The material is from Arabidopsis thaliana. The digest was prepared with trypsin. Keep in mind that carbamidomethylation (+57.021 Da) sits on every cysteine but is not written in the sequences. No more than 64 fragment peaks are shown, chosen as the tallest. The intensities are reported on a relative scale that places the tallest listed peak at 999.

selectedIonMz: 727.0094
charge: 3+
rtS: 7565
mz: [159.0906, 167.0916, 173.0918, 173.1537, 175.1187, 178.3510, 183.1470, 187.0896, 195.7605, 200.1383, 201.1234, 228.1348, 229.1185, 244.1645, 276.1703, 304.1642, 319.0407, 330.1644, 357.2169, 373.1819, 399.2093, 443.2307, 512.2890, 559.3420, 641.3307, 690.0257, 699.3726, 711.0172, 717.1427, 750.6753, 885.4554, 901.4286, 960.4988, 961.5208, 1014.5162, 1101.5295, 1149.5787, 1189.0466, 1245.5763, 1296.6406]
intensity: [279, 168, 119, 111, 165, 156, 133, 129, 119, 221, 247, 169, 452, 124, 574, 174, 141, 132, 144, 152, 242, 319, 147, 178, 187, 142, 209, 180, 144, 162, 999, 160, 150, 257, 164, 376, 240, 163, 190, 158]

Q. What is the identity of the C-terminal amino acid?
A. Arginine, R.

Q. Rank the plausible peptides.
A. {"LDTWDVNSFSEPFEIHSR": "firm"}

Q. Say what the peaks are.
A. imm W 159.09, y1 175.12, a2 201.12, b2 229.12, b3 330.16, y3 399.21, y7++ 443.23, y4 512.29, y5 641.33, y7 885.46, y9 1101.53

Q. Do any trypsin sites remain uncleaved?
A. There are none.

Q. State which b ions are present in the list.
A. b2 and b3.

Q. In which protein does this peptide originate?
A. Midasin (MDN1, A0A1P8AUY4), residues 321 to 338; it is shared, with other genes numbering 4.

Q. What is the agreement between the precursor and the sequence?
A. The calculated m/z comes out at 727.0079, for an error of +2.1 ppm.